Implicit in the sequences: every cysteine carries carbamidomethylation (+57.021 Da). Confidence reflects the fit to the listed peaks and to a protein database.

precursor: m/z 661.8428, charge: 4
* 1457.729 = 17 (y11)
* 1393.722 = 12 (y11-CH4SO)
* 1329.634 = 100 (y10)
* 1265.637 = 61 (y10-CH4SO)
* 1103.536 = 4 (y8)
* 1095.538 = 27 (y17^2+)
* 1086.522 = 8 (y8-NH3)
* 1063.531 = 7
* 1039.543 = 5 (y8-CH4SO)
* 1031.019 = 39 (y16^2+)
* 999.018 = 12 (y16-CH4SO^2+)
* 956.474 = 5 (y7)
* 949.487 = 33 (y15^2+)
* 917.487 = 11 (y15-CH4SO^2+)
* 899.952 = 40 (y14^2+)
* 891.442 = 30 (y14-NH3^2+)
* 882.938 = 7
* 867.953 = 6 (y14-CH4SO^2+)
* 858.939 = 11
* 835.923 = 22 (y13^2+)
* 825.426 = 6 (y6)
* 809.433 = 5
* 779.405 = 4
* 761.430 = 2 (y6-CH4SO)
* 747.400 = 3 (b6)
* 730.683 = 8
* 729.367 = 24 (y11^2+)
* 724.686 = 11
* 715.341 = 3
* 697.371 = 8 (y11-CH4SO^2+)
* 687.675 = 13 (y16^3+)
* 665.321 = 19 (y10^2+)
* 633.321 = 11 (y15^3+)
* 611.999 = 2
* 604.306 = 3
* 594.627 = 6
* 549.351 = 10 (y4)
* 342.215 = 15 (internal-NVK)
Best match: DILLEYVQNVKPEFMEM[Oxidation]FVKR (confidence 60%) / DILLEYVQNVKPEFM[Oxidation]EMFVKR (confidence 40%)
Neutral mass: 2643.342 Da

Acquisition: Biological source: Arabidopsis thaliana. Sample details: material: rosette leaf, StrepTactin affinity eluate. The peptides result from digestion with trypsin. Instrument of acquisition: Q Exactive.